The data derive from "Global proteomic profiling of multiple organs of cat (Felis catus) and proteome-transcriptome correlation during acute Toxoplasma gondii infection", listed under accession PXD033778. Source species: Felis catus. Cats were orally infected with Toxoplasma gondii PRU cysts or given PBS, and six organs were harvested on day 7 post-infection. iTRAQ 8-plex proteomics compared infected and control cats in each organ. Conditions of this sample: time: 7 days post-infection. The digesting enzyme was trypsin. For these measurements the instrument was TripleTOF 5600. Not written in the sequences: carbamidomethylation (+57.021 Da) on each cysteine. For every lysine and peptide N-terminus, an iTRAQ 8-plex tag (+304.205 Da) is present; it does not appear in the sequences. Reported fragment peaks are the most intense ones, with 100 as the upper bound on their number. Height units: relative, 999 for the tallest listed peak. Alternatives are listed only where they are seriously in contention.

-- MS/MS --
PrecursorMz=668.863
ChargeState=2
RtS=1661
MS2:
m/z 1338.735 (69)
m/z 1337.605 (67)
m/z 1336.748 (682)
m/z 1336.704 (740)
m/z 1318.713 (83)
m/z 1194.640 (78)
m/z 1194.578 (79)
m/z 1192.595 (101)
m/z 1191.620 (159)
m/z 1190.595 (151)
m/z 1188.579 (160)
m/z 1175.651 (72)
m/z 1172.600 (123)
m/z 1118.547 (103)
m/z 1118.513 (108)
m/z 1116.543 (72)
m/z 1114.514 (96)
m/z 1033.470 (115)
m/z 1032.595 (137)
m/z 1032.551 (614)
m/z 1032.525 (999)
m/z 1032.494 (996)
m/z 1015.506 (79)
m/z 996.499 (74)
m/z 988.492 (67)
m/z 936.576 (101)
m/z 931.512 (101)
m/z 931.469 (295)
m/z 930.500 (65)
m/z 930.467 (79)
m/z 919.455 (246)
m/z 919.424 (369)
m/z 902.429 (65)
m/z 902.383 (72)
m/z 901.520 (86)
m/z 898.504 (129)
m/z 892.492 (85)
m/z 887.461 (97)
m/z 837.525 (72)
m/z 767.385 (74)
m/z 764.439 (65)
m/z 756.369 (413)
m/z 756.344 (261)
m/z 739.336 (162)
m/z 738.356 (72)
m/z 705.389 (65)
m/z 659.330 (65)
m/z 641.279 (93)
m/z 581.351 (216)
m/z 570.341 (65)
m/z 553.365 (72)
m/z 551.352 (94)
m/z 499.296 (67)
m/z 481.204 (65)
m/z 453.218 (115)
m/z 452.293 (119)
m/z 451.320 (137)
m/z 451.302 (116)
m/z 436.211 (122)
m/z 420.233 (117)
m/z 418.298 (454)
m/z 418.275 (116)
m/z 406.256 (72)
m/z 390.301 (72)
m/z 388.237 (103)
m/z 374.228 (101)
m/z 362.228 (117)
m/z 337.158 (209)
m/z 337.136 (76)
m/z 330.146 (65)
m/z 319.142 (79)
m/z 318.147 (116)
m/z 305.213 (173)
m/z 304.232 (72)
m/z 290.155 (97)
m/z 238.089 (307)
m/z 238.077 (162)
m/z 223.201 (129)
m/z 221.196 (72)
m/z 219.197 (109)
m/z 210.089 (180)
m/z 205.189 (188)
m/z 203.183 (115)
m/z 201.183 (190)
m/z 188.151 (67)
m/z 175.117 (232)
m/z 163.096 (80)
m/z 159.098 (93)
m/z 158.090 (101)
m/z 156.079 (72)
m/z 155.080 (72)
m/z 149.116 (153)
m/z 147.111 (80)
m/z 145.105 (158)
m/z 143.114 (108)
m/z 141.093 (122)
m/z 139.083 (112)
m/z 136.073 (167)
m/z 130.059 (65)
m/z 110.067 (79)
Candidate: LYPGYYTR - fairly high
PTMs: only the fixed ones | Share of listed intensity explained: 17% | Bond coverage: 4 of 7 | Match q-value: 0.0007 | Precursor neutral mass: 1335.711 Da
Annotation: 418.298 (b1), 756.369 (y6), 919.424 (y7), 175.117 (y1), 581.351 (b2), 305.213 (whole tag), 136.073 (imm. Y), 739.336 (y6-17), 898.504 (b5), 158.090 (y1-17), 390.301 (a1), 553.365 (a2), 738.356 (y6-18)